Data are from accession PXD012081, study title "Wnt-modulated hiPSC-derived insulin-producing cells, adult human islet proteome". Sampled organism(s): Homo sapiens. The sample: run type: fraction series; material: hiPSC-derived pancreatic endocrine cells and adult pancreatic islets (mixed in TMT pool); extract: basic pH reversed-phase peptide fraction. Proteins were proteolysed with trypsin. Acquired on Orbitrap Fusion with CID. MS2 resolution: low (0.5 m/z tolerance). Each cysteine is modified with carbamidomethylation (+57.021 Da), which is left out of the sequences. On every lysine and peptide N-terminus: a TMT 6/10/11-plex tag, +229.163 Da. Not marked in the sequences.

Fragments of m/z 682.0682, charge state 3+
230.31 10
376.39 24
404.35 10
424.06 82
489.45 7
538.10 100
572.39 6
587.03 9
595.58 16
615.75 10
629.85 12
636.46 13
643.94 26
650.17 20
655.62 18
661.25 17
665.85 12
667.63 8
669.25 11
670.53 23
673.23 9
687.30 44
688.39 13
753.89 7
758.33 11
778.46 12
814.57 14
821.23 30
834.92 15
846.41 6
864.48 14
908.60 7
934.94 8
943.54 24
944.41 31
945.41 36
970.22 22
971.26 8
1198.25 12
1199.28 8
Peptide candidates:
  SSPADAPDIDKLK | 0.99
Modifications: only the fixed ones; Calculated monoisotopic mass: 2043.1821 Da; Intensity explained: 66%; Protein's organism: Homo sapiens; Measured neutral mass: 2043.183 Da; Stretches of unproven order: P3-A4, I9-D10
Explained peaks: y5++ = 538.10, y3++ = 424.06, b5 = 687.30, y11++ = 821.23, y7++ = 643.94, y4-H2O = 943.54, y1 or a2 = 376.39, y8-H2O++ = 670.53, b8 = 970.22, y6++ = 595.58, b12++ = 834.92, y12++ = 864.48, b5 13C = 688.39, b11++ = 778.46, b6 = 758.33, b5-H2O = 669.25, b2 = 404.35, b8 13C = 971.26, y2 = 489.45, y3 = 846.41, b4 = 572.39